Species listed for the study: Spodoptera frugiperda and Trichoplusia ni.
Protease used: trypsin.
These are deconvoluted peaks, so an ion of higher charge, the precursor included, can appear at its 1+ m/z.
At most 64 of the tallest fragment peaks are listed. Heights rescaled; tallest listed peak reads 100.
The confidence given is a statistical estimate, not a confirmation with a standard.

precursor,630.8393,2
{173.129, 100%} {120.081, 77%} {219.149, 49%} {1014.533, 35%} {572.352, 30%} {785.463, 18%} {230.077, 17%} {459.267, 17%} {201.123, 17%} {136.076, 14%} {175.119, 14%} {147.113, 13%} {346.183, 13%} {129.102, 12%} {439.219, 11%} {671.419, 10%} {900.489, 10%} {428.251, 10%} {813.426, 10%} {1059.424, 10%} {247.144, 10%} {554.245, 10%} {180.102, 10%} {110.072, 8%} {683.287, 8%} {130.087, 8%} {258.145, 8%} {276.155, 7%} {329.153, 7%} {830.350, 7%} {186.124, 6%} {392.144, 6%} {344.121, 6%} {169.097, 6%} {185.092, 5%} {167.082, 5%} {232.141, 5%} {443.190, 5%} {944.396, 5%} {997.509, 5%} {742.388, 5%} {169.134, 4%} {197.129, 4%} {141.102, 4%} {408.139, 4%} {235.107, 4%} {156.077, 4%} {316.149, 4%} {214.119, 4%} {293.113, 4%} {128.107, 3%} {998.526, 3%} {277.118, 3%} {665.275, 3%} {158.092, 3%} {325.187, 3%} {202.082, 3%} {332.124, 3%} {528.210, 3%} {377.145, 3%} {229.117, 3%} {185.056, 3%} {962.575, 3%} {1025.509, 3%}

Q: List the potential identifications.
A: FVNDNVLINGR
Conf.: 99%

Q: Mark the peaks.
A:
imm(F)	120.081
y1-NH3	158.092
y1	175.119
int VN-CO	186.124
int ND-CO	202.082
int VN	214.119
a2	219.149
int ND	230.077
y2	232.141
b2	247.144
int NDN	344.121
y3	346.183
int VNDN	443.190
y4	459.267
y5	572.352
y6	671.419
y7	785.463
y8	900.489
y9-NH3	997.509
y9	1014.533

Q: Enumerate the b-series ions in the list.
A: b2.

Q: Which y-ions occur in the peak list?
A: y1, y2, y3, y4, y5, y6, y7, y8 and y9.

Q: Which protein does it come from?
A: Serine/arginine repetitive matrix protein 1 isoform X1 (LOC118262579, A0A9R0EFP1, Spodoptera frugiperda), residues 574 to 584; number of other genes with the same peptide: 2.

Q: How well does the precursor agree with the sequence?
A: Error in ppm: +1.4 (calculated m/z 630.8384).